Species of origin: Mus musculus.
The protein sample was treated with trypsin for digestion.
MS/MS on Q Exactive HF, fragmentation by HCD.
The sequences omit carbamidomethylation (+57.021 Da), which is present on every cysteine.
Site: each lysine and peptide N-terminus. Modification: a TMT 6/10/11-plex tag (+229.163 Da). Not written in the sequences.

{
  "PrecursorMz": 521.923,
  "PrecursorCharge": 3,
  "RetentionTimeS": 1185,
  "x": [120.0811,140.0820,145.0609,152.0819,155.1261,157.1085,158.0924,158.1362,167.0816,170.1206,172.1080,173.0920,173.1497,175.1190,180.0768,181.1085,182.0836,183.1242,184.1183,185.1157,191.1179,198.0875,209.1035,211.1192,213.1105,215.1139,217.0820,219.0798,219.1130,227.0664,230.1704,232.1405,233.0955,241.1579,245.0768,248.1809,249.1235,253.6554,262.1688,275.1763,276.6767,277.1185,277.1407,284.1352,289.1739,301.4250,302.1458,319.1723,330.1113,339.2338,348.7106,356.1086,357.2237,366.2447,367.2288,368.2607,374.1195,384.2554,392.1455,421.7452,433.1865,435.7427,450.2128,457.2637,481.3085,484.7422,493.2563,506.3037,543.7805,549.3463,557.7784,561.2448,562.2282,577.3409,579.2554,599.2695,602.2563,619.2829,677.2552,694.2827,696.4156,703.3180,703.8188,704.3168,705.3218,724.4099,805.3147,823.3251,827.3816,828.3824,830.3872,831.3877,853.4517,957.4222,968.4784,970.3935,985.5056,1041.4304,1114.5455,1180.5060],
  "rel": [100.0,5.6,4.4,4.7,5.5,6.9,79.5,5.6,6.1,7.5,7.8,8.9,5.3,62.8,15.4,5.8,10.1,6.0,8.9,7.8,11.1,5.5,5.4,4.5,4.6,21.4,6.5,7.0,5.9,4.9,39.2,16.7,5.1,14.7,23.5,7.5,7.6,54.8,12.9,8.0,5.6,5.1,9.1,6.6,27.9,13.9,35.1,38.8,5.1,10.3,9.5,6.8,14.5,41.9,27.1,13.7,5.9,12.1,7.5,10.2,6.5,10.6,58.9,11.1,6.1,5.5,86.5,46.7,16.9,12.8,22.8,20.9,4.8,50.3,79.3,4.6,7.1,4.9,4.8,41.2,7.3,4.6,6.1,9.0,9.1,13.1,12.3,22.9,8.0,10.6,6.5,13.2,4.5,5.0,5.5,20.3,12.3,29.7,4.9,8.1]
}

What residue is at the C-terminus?
Residue: arginine (R).

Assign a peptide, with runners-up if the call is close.
HRAFEDEMSGR (secure)

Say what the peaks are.
y1: 175.1190
y2: 232.1405
y3: 319.1723
y4: 450.2128
y5: 579.2554
y6: 694.2827
y7: 823.3251
y8: 970.3935
y9: 1041.4304
y10++: 599.2695
b1: 367.2288
b1++: 184.1183
b2++: 262.1688
b5++: 435.7427
b6: 985.5056
b6++: 493.2563
b7: 1114.5455
b7++: 557.7784
y1-H2O: 157.1085
y1-NH3: 158.0924
y2-NH3: 215.1139
y3-NH3: 302.1458
y4-NH3: 433.1865
y5-H2O: 561.2448
y5-NH3: 562.2282
y6-NH3: 677.2552
y7-H2O: 805.3147
y10-NH3: 1180.5060
b2-NH3: 506.3037
b2-NH3++: 253.6554
b3-NH3: 577.3409
b3-NH3++: 289.1739
b4-NH3: 724.4099
b5-NH3: 853.4517
b6-NH3: 968.4784
b6-NH3++: 484.7422
a1: 339.2338
int(SG): 145.0609
int(AF-CO): 191.1179
int(ED-CO): 217.0820
int(MS): 219.0798
int(AF): 219.1130
int(ED-H2O): 227.0664
int(ED): 245.0768
int(FE-CO): 249.1235
int(FE): 277.1185
int(EDE-H2O): 356.1086
int(EDE): 374.1195
int(FED): 392.1455
immonium F: 120.0811
cleaved tag: 230.1704

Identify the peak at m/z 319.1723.
m/z 319.1723 is due to y3, that is, the last 3 residues (SGR), charge 1+.

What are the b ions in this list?
b1, b2, b5, b6 and b7.

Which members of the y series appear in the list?
y1, y2, y3, y4, y5, y6, y7, y8, y9 and y10.

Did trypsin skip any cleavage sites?
1, namely after R2.